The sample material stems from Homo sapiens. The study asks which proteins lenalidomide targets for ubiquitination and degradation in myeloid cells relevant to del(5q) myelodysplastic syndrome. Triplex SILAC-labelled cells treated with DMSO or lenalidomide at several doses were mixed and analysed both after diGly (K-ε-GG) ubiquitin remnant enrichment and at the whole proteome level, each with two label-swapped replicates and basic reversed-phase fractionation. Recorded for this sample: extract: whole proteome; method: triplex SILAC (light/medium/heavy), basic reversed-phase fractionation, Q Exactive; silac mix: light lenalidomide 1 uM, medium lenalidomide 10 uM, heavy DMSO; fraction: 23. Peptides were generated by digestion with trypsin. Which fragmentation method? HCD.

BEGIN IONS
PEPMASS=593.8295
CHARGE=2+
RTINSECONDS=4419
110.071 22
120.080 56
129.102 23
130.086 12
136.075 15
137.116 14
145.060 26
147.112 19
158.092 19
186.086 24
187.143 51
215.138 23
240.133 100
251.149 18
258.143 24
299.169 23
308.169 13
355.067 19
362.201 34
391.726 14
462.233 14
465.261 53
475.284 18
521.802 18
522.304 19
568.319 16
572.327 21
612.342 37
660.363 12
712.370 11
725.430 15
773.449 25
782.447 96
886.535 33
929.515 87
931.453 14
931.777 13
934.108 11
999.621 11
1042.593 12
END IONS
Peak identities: 240.133 b2-H2O | 782.447 y7 | 929.515 y8 | 120.080 Imm-F | 465.261 y8 2+ | 612.342 y5 | 362.201 y3 | 145.060 b1 | 258.143 b2 | 129.102 y1-H2O | 110.071 Imm-H | 522.304 y9 2+ isotope | 147.112 y1 | 475.284 y4 | 251.149 internal-LH | 521.802 y9 2+ | 725.430 y6 | 391.726 y7 2+ | 462.233 b4 | 308.169 internal-GLH | 130.086 y1-NH3 | 1042.593 y9 | 712.370 b6
Candidates:
* [+43.0058]-TLFGLHLSQK | 0.99
PTMs: carbamylation on the N-terminus
Formula: C54H87N15O15
Explained intensity: 68%
Source protein: Bifunctional purine biosynthesis protein ATIC (ATIC, P31939)
Residues: 380-389
Species: Homo sapiens
Neutral mass: 1185.644 Da